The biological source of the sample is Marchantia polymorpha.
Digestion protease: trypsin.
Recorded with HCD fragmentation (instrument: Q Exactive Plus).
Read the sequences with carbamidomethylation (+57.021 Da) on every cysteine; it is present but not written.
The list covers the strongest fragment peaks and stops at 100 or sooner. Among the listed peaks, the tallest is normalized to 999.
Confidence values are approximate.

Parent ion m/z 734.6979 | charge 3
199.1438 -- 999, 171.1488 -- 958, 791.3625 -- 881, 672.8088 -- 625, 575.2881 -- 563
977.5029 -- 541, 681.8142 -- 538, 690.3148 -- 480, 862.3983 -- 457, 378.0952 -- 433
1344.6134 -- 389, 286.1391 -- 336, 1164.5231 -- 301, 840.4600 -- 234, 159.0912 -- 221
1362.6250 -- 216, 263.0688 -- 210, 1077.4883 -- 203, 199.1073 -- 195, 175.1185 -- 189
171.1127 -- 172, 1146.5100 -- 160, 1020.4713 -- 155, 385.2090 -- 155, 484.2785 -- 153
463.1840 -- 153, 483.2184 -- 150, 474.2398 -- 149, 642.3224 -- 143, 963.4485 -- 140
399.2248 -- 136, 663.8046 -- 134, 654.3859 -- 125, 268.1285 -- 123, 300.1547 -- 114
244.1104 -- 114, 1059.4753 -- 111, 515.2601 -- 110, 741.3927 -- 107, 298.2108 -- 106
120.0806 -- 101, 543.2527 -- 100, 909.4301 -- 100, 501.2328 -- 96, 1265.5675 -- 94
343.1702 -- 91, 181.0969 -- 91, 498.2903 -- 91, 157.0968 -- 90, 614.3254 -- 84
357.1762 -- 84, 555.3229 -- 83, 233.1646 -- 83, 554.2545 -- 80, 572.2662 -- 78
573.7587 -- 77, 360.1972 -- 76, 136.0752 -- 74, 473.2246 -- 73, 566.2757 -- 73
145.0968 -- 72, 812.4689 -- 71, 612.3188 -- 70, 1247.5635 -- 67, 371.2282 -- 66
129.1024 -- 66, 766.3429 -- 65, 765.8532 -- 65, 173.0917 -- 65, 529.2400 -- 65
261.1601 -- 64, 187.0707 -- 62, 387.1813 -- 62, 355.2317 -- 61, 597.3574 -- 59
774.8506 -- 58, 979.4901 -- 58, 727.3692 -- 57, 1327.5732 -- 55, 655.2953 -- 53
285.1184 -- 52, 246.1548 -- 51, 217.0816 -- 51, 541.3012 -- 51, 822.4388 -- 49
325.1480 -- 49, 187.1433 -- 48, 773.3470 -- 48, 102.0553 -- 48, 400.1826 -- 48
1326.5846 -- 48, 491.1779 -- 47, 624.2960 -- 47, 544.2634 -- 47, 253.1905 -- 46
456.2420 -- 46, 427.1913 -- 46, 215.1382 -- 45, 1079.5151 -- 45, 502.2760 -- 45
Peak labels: 175.1185: y(1) +R, 246.1548: y(2) +A, 360.1972: y(3) +N, 474.2398: y(4) +N, 575.2881: y(5) +T, 690.3148: y(6) +D, 791.3625: y(7) +T, 862.3983: y(8) +A, 963.4485: y(9) +T, 1020.4713: y(10) +G, 1077.4883: y(11) +G, 1164.5231: y(12) +S, 1265.5675: y(13) +T, 1362.6250: y(14) +P, 681.8142: y(14) 2+, 774.8506: y(15) 2+ +W, 199.1438: b(2) +VV, 298.2108: b(3) +V, 355.2317: b(4) +G, 484.2785: b(5) +E, 597.3574: b(6) +I, 654.3859: b(7) +G, 840.4600: b(8) +W, 343.1702: y(3)-NH3, 773.3470: y(7)-H2O, 387.1813: y(7)-H2O 2+, 473.2246: y(9)-H2O 2+, 1059.4753: y(11)-H2O, 1146.5100: y(12)-H2O, 573.7587: y(12)-H2O 2+, 1247.5635: y(13)-H2O, 1344.6134: y(14)-H2O, 672.8088: y(14)-H2O 2+, 765.8532: y(15)-H2O 2+, 766.3429: y(15)-NH3 2+, 822.4388: b(8)-H2O, 171.1488: a(2), 812.4689: a(8), 129.1024: int(VG-CO), 145.0968: int(TA-CO), 157.0968: int(VG), 171.1127: int(IG), 173.0917: int(TA), 181.0969: int(PT-H2O), 187.0707: int(GE), 199.1073: int(PT), 217.0816: int(TD), 268.1285: int(VGE-H2O), 286.1391: int(VGE), 300.1547: int(GEI), 357.1762: int(GEIG), 385.2090: int(VVGE), 399.2248: int(VGEI), 400.1826: int(PTSGG), 501.2328: int(PTSGGT), 102.0553: imm(E), 159.0912: imm(W)
Leading candidate: VVVGEIGWPTSGGTATDTNNAR
Confidence in the match: 0.99
Calculated mass: 2201.0713 Da
Cleavages seen: 20 of 21
Neutral mass: 2201.072 Da
Order not fixed by the main ion series: none